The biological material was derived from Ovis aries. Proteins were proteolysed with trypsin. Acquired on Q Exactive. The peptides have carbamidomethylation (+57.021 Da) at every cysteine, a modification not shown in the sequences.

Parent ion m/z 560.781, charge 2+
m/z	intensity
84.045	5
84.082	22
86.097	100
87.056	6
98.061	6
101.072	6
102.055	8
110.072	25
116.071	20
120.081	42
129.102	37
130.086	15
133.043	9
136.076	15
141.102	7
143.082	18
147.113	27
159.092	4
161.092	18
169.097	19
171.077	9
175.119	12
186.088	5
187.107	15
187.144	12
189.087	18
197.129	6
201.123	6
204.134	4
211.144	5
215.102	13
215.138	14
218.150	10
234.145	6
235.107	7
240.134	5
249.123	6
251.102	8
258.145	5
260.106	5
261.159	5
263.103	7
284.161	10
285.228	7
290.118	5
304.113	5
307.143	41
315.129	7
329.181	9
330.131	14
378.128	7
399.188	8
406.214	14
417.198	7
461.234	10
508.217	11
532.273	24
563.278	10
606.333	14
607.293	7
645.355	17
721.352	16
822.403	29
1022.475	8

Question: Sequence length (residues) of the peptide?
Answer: Residues: 9.

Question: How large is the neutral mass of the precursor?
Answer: The neutral mass is 1119.547 Da, from (m/z − 1.00728) × 2.

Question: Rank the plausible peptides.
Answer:
1. QGLQCKVCK	probable

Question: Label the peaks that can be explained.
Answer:
| m/z | ion |
|---|---|
| 84.045 | Imm-Q-NH3 |
| 84.082 | Imm-K-NH3 |
| 86.097 | Imm-L/I |
| 101.072 | a1+ |
| 129.102 | y1-H2O+ |
| 130.086 | y1-NH3+ |
| 133.043 | Imm-C(cam) |
| 147.113 | y1+ |
| 186.088 | b2+ |
| 290.118 | y2-NH3+ |
| 307.143 | y2+ |
| 406.214 | y3+ |
| 822.403 | y6+ |

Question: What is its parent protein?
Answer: Protein kinase C epsilon type (JEQ12_013999, A0A6P3E2N3), residues 269 to 277; number of other genes with the same peptide: 1.